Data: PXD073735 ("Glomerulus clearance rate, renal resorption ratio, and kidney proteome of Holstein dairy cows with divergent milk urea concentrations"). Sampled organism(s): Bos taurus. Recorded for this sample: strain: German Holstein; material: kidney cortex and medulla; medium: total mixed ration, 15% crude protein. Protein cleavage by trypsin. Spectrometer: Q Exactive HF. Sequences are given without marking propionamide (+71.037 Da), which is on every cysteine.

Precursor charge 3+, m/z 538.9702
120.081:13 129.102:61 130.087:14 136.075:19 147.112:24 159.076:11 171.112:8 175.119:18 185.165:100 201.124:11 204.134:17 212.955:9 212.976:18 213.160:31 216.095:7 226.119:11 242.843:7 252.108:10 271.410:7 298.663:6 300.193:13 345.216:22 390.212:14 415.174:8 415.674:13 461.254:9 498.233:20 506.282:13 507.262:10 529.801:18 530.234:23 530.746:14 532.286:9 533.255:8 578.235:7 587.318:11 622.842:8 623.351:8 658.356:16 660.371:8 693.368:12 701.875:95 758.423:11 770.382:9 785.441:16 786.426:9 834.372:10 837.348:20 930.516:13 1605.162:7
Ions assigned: {"y1": 147.112, "y2": 204.134, "y3": 390.212, "y4": 461.254, "y5": 532.286, "y6": 660.371, "y9": 930.516, "y10^2": 529.801, "y11^2": 587.318, "y12^2": 622.842, "y13^2": 658.356, "y14^2": 701.875, "y15^2": 758.423, "b2": 213.160, "b3": 300.193, "y1-H2O": 129.102, "y1-NH3": 130.087, "y14-NH3^2": 693.368, "a2": 185.165, "internal-SA": 159.076, "internal-LS": 201.124}
Sequences that fit:
1. VLSAADKGNVKAAWGK: 99%
Mods: none
Molecular formula: C72H119N21O21
Calculated monoisotopic mass: 1613.8889 Da
Share of listed intensity explained: 59%
Bonds covered: 13 of 15
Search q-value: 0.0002
Neutral mass: 1613.889 Da
Stretches of unproven order: G8-V10